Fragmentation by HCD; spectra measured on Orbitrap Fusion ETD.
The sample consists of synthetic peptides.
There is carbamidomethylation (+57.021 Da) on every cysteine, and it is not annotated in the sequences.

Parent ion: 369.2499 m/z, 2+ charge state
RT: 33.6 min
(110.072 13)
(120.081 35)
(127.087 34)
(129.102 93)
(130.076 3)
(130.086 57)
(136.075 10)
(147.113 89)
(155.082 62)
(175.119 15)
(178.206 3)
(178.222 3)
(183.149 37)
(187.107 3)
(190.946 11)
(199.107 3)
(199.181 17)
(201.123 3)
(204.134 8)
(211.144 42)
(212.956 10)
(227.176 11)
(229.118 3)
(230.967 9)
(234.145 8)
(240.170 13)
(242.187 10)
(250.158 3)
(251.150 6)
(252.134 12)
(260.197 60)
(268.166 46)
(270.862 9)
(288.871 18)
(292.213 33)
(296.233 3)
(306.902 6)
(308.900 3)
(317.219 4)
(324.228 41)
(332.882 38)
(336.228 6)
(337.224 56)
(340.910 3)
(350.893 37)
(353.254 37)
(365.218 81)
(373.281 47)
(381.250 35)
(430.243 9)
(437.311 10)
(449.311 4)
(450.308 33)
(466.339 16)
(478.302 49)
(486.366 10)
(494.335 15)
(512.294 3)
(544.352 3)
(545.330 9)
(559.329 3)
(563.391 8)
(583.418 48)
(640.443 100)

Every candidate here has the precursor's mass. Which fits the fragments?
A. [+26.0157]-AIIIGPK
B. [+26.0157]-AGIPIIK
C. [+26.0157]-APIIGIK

Option B.

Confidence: 0.90
Fragment matches: y1 at 147.113, y2 at 260.197, y3 at 373.281, y5 at 583.418, y5^2 at 292.213, y6 at 640.443, b2 at 155.082, b3 at 268.166, b4 at 365.218, b5 at 478.302, y1-H2O at 129.102, y1-NH3 at 130.086, y2-H2O at 242.187, b3-H2O at 250.158, a2 at 127.087, a3 at 240.170, a4 at 337.224, a5 at 450.308, internal IP-CO at 183.149, internal II-CO at 199.181, internal IP at 211.144, internal II at 227.176, internal IPI at 324.228, internal GIPI at 381.250, internal IPII at 437.311